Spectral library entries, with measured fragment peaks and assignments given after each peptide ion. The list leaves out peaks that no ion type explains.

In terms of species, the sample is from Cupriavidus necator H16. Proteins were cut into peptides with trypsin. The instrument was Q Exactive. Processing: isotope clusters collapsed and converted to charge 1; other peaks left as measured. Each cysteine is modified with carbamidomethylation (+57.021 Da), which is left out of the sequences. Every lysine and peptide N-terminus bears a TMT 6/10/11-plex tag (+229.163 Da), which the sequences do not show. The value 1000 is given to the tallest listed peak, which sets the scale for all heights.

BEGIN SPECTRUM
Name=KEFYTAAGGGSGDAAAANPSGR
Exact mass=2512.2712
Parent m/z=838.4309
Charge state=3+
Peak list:
2513.28  732 (precursor)
1770.91  189 (b14)
1699.87  525 (b13)
1440.79  146 (b10)
1386.64  148 (y17)
1383.77  204 (b9)
1326.75  342 (b8)
1315.60  268 (y16)
1269.73  616 (b7)
1244.56  450 (y15)
1198.69  930 (b6)
1187.54  183 (y14)
1180.68  182 (b6-H2O)
1170.70  233 (a6)
1127.65  1000 (b5)
1109.64  209 (b5-H2O)
1099.66  257 (a5)
1026.61  644 (b4)
998.61  452 (a4)
986.47  173 (y11)
863.54  493 (b3)
835.55  205 (a3)
814.42  492 (y9)
743.38  217 (y8)
716.47  402 (b2)
672.34  232 (y7)
601.31  172 (y6)
530.27  148 (y5)
416.23  295 (y4)
399.20  165 (y4-NH3)
230.17  532 (tag ion)
175.12  263 (y1)
END SPECTRUM
Conf.: very high, 99%

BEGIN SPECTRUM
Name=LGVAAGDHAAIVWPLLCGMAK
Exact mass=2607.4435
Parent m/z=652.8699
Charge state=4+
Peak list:
1587.90  122 (b14)
1490.83  67 (b13)
1304.75  502 (b12)
1205.69  700 (b11)
1177.69  165 (a11)
1092.61  1000 (b10)
1021.57  407 (b9)
950.53  358 (b8)
922.54  100 (a8)
813.47  104 (b7)
795.40  155 (y5)
635.38  249 (y4)
578.36  73 (y3)
447.32  294 (y2)
376.28  312 (y1)
230.17  261 (tag ion)
211.15  69 (internal PL)
183.15  96 (internal PL-CO)
159.09  209 (imm(W))
133.04  71 (imm(C(cam)))
110.07  150 (imm(H))
104.05  72 (imm(M))
END SPECTRUM
Conf.: very high, 99%

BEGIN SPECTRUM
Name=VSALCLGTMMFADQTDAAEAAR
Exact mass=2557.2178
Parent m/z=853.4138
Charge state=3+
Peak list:
1396.62  158 (y13)
1265.57  310 (y12)
1118.51  343 (y11)
1047.47  360 (y10)
1031.58  279 (b8)
1013.57  620 (b8-H2O)
932.45  250 (y9)
930.53  468 (b7)
873.51  359 (b6)
804.38  222 (y8)
760.43  1000 (b5)
703.34  184 (y7)
600.39  514 (b4)
588.31  490 (y6)
517.27  90 (y5)
487.31  303 (b3)
446.24  115 (y4)
329.24  114 (b1)
317.19  240 (y3)
246.16  90 (y2)
230.17  368 (tag ion)
175.12  384 (y1)
158.09  103 (y1-NH3)
133.04  189 (imm(C(cam)))
120.08  489 (imm(F))
104.05  361 (imm(M))
END SPECTRUM
Conf.: very high, 99%

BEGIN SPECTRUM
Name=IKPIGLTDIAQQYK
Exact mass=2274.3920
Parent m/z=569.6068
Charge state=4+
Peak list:
1480.95  52 (b10)
1409.92  101 (b9)
1381.92  39 (a9)
1296.83  1000 (b8)
1278.82  32 (b8-H2O)
1181.81  67 (b7)
1163.80  31 (b7-H2O)
1080.76  108 (b6)
1052.76  42 (a6)
967.67  159 (b5)
910.65  73 (b4)
882.66  32 (a4)
795.46  29 (y4)
778.43  47 (y4-NH3)
777.45  44 (y4-H2O)
700.52  64 (b2)
667.40  82 (y3)
650.37  39 (y3-NH3)
539.34  200 (y2)
376.28  193 (y1)
230.17  116 (tag ion)
136.08  66 (imm(Y))
101.07  57 (imm(Q))
END SPECTRUM
Conf.: very high, 99%